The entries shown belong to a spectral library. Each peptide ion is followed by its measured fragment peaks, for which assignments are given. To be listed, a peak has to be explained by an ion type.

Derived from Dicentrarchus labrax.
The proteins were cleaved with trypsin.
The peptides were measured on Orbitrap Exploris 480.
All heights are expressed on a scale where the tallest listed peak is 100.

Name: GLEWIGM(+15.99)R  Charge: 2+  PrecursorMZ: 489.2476
m=143.1178 i=100.00 [a2]
m=158.0918 i=6.46 [y1-NH3]
m=159.0917 i=20.31 [Imm-W]
m=171.1127 i=50.34 [b2]
m=175.1188 i=30.15 [y1]
m=300.1548 i=9.00 [b3]
m=315.1772 i=21.64 [y3-CH4SO]
m=379.1760 i=44.53 [y3]
m=428.2617 i=24.93 [y4-CH4SO]
m=492.2594 i=31.32 [y4]
m=614.3410 i=37.77 [y5-CH4SO]
m=743.3823 i=27.39 [y6-CH4SO]
m=807.3810 i=18.26 [y6]
Assignment confidence: high

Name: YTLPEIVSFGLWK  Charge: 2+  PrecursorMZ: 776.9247
m=129.1023 i=3.43 [y1-H2O]
m=130.0864 i=3.12 [y1-NH3]
m=136.0756 i=22.40 [Imm-Y]
m=147.1125 i=6.40 [y1]
m=159.0919 i=8.14 [Imm-W]
m=183.1489 i=4.22 [internal LP-CO]
m=187.1444 i=2.40 [internal TL-CO]
m=199.1074 i=18.38 [internal PE-CO]
m=211.1446 i=3.80 [internal LP]
m=215.1391 i=3.16 [internal TL]
m=227.1025 i=44.46 [internal PE]
m=237.1232 i=27.10 [a2]
m=247.1075 i=80.96 [b2-H2O]
m=265.1182 i=34.35 [b2]
m=292.1295 i=2.33 [internal SFG]
m=312.1927 i=3.30 [internal TLP]
m=316.1688 i=2.72 [y2-NH3]
m=333.1916 i=18.20 [y2]
m=340.1865 i=31.88 [internal LPE]
m=360.1917 i=20.92 [b3-H2O]
m=405.2133 i=3.38 [internal SFGL]
m=439.2546 i=11.05 [internal PEIV]
m=453.2702 i=1.68 [internal LPEI]
m=503.2976 i=15.86 [y4]
m=526.2860 i=3.64 [internal PEIVS]
m=579.3181 i=2.87 [y10-H2O(2+)]
m=579.8227 i=3.51 [y10-H2O(2+) isotope]
m=588.3267 i=49.22 [y10(2+)]
m=644.8680 i=5.02 [y11(2+)]
m=650.3663 i=14.75 [y5]
m=737.3987 i=40.65 [y6]
m=836.4667 i=39.89 [y7]
m=949.5502 i=36.94 [y8]
m=1060.5840 i=1.65 [y9-H2O]
m=1078.5931 i=21.55 [y9]
m=1157.6287 i=2.90 [y10-H2O]
m=1175.6462 i=100.00 [y10]
m=1288.7390 i=9.99 [y11]
m=1389.7744 i=2.82 [y12]
Assignment confidence: high

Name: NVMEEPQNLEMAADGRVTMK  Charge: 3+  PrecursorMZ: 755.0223
m=129.1022 i=34.59 [y1-H2O]
m=130.0863 i=6.41 [y1-NH3]
m=147.1129 i=11.66 [y1]
m=186.1235 i=100.00 [a2]
m=214.1185 i=39.14 [b2]
m=226.1180 i=17.08 [internal PQ]
m=233.0959 i=5.56 [internal TM]
m=261.0914 i=12.03 [internal ME]
m=340.1611 i=7.99 [internal PQN]
m=345.1581 i=7.20 [b3]
m=390.1330 i=7.18 [internal MEE]
m=691.3934 i=14.62 [y6]
m=806.4175 i=6.82 [y7]
m=822.4056 i=8.67 [y15-NH3(2+)]
m=830.9104 i=53.08 [y15(2+)]
m=877.4639 i=7.29 [y8]
m=886.4330 i=10.12 [y16-H2O(2+)]
m=895.4257 i=7.52 [y16(2+)]
m=948.4921 i=11.22 [y9]
m=959.9547 i=8.23 [y17(2+)]
m=1025.4731 i=18.37 [y18(2+)]
m=1079.5288 i=17.03 [y10]
m=1208.5857 i=15.53 [y11]
m=1321.6691 i=6.63 [y12]
m=1435.7042 i=9.49 [y13]
Assignment confidence: high

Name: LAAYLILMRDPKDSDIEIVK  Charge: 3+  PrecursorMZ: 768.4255
m=129.1021 i=86.59 [y1-H2O]
m=130.0861 i=27.57 [y1-NH3]
m=136.0757 i=55.46 [Imm-Y]
m=147.1127 i=66.22 [y1]
m=157.1335 i=39.13 [a2]
m=185.1285 i=71.42 [b2]
m=246.1808 i=24.20 [y2]
m=256.1653 i=37.30 [b3]
m=348.1918 i=13.02 [internal AYL]
m=391.2356 i=12.73 [a4]
m=419.2278 i=21.75 [b4]
m=572.3181 i=63.04 [y10(2+)]
m=601.3966 i=14.62 [y5]
m=803.4501 i=12.05 [y7]
m=829.9445 i=30.83 [y14(2+)]
m=886.4854 i=32.64 [y15(2+)]
m=943.0248 i=34.15 [y16(2+)]
m=1024.5614 i=21.20 [y17(2+)]
m=1060.0806 i=27.92 [y18(2+)]
m=1095.5972 i=20.43 [y19(2+)]
m=1143.6210 i=13.29 [y10]
m=1160.6388 i=100.00 [b10]
Assignment confidence: high